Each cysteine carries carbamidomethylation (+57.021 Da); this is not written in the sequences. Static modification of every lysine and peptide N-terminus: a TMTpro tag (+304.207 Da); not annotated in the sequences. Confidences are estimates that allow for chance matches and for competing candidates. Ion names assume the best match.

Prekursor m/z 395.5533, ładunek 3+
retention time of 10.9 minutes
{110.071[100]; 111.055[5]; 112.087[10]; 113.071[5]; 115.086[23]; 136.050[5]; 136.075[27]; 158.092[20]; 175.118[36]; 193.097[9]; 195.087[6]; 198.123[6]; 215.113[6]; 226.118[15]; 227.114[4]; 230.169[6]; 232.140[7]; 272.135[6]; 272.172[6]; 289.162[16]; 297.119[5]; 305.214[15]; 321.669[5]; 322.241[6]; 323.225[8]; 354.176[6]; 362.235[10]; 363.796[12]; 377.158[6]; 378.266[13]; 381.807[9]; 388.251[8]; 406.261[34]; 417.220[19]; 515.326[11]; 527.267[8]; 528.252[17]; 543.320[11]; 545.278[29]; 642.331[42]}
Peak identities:
175.118 y1
232.140 y2
289.162 y3
417.220 y4
545.278 y5
642.331 y6
321.669 y6++
406.261 b1
543.320 b2
158.092 y1-NH3
215.113 y2-NH3
272.135 y3-NH3
528.252 y5-NH3
378.266 a1
515.326 a2
198.123 internal PQ-CO
226.118 internal PQ
354.176 internal PQQ
110.071 imm H
112.087 imm R-NH3
305.214 whole tag
Top hit: THPQQGGR - 0.99
Modified residues: only the fixed ones
Calculated mass: 1183.6383 Da
Mass error: -0.2 ppm
Backbone bonds with an ion: 7 of 7

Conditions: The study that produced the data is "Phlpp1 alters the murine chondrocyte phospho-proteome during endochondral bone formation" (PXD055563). Sample species: Mus musculus. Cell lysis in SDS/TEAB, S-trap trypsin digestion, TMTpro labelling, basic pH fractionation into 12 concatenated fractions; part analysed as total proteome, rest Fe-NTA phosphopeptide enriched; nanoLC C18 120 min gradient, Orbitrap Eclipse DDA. The sample: material: chondrocytes; extract: total protein (unenriched); fraction: 06. Proteolysis was carried out with trypsin.